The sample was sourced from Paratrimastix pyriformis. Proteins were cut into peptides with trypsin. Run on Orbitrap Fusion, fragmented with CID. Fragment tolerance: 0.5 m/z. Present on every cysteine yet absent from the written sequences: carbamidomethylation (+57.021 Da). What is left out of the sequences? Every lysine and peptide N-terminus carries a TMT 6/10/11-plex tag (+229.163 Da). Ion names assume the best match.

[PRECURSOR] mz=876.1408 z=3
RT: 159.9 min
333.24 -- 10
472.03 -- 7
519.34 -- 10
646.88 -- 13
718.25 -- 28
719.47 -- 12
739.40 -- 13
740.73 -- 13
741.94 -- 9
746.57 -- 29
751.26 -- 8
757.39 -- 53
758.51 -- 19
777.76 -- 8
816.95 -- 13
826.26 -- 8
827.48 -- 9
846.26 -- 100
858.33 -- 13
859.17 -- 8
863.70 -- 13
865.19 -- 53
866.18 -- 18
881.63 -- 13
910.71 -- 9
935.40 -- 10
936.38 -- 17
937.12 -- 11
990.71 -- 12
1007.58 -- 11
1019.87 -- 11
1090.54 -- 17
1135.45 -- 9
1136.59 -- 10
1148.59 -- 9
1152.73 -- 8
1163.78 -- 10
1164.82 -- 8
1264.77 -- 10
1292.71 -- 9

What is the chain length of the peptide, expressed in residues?
It contains 23 residues.

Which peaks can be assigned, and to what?
333.24,y_3 +ASR
519.34,y_5 +AD
718.25,y_7 +AQ
865.19,y_8 +F
936.38,y_9 +A
1007.58,y_10 +A
1135.45,y_11 +Q
935.40,y_18++
472.03,b_2 +EL
757.39,b_5 +ATL
1163.78,b_9
1292.71,b_10 +E
746.57,b_12++ +QA
846.26,b_14++ +QA
881.63,b_15++ +A
990.71,b_17++ +FA
1090.54,b_19++ +QA
739.40,b_5-H2O
1264.77,a_10
758.51,b_5 isotope
866.18,y_8 isotope
1164.82,b_9 isotope

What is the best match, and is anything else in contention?
ELATLPPLVEQAQAAFAQADASR, 99%

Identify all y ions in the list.
y3, y5, y7, y8, y9, y10, y11 and y18.

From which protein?
DNA helicase (PAPYR_892, A0ABQ8UX00), residues 783 to 805.

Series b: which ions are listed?
b2, b5, b9, b10, b12, b14, b15, b17 and b19.

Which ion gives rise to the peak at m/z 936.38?
The identity of the m/z 936.38 peak is y_9: the last 9 residues (AFAQADASR), charge 1+.